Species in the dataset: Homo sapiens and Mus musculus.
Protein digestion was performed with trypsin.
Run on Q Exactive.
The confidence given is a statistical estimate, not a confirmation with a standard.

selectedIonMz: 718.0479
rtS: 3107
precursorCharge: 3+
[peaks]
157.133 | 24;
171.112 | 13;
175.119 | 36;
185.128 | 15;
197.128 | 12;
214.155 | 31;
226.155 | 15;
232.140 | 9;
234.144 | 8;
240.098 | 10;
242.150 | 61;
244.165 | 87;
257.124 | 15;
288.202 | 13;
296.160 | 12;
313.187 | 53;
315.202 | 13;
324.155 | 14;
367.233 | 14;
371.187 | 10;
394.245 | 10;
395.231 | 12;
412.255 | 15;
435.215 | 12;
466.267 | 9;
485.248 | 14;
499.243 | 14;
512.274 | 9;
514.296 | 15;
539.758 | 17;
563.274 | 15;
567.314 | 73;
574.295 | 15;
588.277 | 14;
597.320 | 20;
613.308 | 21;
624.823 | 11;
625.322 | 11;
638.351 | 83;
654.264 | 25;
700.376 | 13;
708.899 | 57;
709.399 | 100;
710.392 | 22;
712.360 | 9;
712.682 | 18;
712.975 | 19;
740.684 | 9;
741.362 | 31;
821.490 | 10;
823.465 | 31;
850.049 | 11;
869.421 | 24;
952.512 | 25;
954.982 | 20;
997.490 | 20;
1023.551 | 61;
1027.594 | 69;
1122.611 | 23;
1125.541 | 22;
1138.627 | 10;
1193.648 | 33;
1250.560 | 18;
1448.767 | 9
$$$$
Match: AREQQQQQQPLLHPPEPK (prob. 99%)
Monoisotopic mass: 2151.1185 Da
Share of listed intensity explained: 32%
Bond coverage: 9 of 17
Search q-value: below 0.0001
Source protein: Insulin receptor substrate 1 (IRS1, P35568)
Organism: Homo sapiens
Order not fixed by the main ion series: A1-Q4, P10-L12, P14-E16, P17-K18
Fragment ions: 244.17 y2, 567.31 y5, 1027.59 y9, 741.36 b6, 869.42 b7, 1125.54 b9, 613.31 b5, 954.98 b16++, 997.49 b8, 563.27 b9++, 226.16 y2-H2O, 514.30 y9++, 485.25 b4, 499.24 b8++, 324.16 int(PPE), 435.22 b7++, 1138.63 y10-NH3, 371.19 b6++, 1448.77 b12
Probable co-eluting peptide: QLAVAEGKPPEAPK (2+, m/z 717.90): 242.15 b2, 313.19 b3, 315.20 y3, 412.26 b4, 638.35 y6, 823.47 y8, 952.51 y9, 1023.55 y10, 1122.61 y11, 1193.65 y12